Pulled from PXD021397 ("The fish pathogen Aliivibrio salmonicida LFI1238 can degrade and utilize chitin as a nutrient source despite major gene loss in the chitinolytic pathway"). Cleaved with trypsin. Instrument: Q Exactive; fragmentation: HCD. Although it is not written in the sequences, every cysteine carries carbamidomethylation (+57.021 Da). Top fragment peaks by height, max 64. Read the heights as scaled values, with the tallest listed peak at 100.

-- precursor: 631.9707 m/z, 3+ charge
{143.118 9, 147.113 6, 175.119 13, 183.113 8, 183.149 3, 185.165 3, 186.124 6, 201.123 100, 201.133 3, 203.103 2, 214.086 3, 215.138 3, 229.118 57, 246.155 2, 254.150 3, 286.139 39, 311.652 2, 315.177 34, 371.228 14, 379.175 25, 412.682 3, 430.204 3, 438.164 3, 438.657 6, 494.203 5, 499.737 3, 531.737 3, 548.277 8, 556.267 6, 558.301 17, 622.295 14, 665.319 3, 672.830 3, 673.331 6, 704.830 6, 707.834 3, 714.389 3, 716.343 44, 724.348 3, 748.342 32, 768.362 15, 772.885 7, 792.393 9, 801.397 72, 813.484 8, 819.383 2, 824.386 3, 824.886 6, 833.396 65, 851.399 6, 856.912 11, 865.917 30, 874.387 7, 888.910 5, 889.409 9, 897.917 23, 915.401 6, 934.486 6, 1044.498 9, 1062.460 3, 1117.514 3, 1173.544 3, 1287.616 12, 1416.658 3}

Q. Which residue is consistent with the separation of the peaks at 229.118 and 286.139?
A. That is a gap of 57.021, so it matches glycine (G) (residue mass 57.021).

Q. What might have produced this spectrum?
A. VEGISALRDESDKDGM[Oxidation]R
Reliability: 99%

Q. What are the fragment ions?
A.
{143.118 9 ?, 147.113 6 ?, 175.119 13 y1+, 183.113 8 ?, 183.149 3 ?, 185.165 3 ?, 186.124 6 ?, 201.123 100 a2+, 201.133 3 ?, 203.103 2 ?, 214.086 3 ?, 215.138 3 ?, 229.118 57 b2+, 246.155 2 ?, 254.150 3 ?, 286.139 39 b3+, 311.652 2 y5++, 315.177 34 y3-CH4SO+, 371.228 14 ?, 379.175 25 y3+, 412.682 3 y7++, 430.204 3 y4-CH4SO+, 438.164 3 ?, 438.657 6 ?, 494.203 5 y4+, 499.737 3 ?, 531.737 3 ?, 548.277 8 ?, 556.267 6 ?, 558.301 17 y5-CH4SO+, 622.295 14 y5+, 665.319 3 ?, 672.830 3 y12-CH4SO++, 673.331 6 ?, 704.830 6 y12++, 707.834 3 ?, 714.389 3 ?, 716.343 44 y13-CH4SO++, 724.348 3 ?, 748.342 32 y13++, 768.362 15 ?, 772.885 7 ?, 792.393 9 ?, 801.397 72 y15-CH4SO++, 813.484 8 ?, 819.383 2 ?, 824.386 3 y15-H2O++, 824.886 6 y15-NH3++, 833.396 65 y15++, 851.399 6 ?, 856.912 11 ?, 865.917 30 y16-CH4SO++, 874.387 7 ?, 888.910 5 y16-H2O++, 889.409 9 y16-NH3++, 897.917 23 y16++, 915.401 6 ?, 934.486 6 ?, 1044.498 9 ?, 1062.460 3 ?, 1117.514 3 ?, 1173.544 3 ?, 1287.616 12 ?, 1416.658 3 ?}

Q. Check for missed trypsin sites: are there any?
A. Number missed: 2, directly after R8 and K13.